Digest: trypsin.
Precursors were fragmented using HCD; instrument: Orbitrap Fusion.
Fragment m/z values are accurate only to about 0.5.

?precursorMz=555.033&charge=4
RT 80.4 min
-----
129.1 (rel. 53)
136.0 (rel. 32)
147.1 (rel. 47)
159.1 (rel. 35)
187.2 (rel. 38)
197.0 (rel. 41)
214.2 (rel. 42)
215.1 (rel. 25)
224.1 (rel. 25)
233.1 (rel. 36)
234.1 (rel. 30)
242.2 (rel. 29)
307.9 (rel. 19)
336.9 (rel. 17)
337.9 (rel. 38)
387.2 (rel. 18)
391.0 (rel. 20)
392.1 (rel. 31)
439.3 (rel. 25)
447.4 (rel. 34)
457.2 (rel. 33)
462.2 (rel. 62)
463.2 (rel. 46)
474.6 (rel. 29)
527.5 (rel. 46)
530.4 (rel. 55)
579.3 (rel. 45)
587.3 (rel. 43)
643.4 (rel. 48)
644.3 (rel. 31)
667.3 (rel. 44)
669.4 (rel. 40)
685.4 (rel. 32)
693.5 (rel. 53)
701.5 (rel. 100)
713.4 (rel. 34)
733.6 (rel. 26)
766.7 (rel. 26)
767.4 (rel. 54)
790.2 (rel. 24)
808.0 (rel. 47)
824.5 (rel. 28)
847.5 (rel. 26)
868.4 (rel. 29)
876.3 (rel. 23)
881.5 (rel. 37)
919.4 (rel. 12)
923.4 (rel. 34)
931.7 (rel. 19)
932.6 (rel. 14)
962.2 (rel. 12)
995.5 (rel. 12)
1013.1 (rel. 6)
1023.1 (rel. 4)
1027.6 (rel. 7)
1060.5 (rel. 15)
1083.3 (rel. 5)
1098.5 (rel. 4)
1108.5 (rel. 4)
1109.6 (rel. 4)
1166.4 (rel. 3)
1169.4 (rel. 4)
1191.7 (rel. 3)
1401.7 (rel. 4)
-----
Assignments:
- y1, 147.1
- y3, 391.0
- y4, 462.2
- y8, 923.4
- y9, 1060.5
- y10^2+, 587.3
- y10^3+, 392.1
- y12, 1401.7
- y12^2+, 701.5
- y13^2+, 766.7
- y15^2+, 881.5
- b2, 242.2
- b6, 685.4
- b10^2+, 579.3
- y1-H2O, 129.1
- b2-H2O, 224.1
- b4-NH3, 439.3
- b6-H2O, 667.3
- a2, 214.2
- y16^2+ or b8, 931.7
Candidate sequences:
#1 QLLTDNMDILHAM[Oxidation]KDALMK, probability 80%
#2 QLLTDNMDILHAMKDALM[Oxidation]K, probability 20%
Measured neutral mass: 2216.103 Da